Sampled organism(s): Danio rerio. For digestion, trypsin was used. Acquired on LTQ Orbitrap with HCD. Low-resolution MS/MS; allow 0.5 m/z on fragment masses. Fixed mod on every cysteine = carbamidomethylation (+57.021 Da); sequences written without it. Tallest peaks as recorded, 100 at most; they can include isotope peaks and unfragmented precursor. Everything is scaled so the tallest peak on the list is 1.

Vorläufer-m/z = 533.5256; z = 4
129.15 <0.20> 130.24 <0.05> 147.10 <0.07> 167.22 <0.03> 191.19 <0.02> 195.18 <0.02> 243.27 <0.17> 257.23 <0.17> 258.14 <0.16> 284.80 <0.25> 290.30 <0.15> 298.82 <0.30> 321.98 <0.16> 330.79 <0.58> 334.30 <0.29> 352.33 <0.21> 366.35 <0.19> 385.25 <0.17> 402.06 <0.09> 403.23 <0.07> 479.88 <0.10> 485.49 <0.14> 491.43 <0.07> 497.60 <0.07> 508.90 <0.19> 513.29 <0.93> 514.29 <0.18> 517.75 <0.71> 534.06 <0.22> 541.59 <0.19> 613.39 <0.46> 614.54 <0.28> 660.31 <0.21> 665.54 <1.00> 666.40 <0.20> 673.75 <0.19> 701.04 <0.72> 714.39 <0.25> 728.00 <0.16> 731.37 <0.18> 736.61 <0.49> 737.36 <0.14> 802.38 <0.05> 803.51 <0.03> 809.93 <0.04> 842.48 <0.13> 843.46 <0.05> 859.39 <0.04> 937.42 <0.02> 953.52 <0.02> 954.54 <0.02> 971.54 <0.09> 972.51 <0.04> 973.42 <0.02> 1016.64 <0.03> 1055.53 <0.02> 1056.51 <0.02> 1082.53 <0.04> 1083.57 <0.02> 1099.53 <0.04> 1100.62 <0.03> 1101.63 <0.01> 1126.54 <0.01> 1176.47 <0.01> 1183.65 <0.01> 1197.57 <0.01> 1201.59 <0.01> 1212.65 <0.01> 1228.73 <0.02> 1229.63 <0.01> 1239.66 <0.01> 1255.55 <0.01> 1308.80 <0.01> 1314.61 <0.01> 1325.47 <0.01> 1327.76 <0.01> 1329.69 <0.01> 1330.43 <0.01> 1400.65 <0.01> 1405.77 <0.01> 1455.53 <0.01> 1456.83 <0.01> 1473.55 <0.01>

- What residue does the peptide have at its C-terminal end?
  Residue: lysine (K).

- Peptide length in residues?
  A total of 18 residues.

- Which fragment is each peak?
  665.54 y11^2; 513.29 b4; 701.04 y12^2; 330.79 b5^2; 736.61 y13^2; 613.39 y5; 714.39 y6; 660.31 b5; 129.15 y1-H2O; 673.75 y17^3; 366.35 b6^2; 731.37 b6; 514.29 b4 isotope; 257.23 b4^2 or y2-H2O; 385.25 b3; 842.48 y7; 971.54 y8; 402.06 b7^2; 147.10 y1; 491.43 y13^3; 843.46 y7 isotope; 802.38 b7; 1099.53 y9; 972.51 y8 isotope; 1082.53 y9-NH3; 809.93 y14^2; 1100.62 y9 isotope; 953.52 y8-H2O; 1083.57 y9-NH3 isotope; 1329.69 y11

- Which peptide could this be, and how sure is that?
  1. IRDQM[Oxidation]AATEQEKTPLQQK | 0.99

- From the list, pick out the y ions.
  y1, y5, y6, y7, y8, y9, y11, y12, y13, y14 and y17.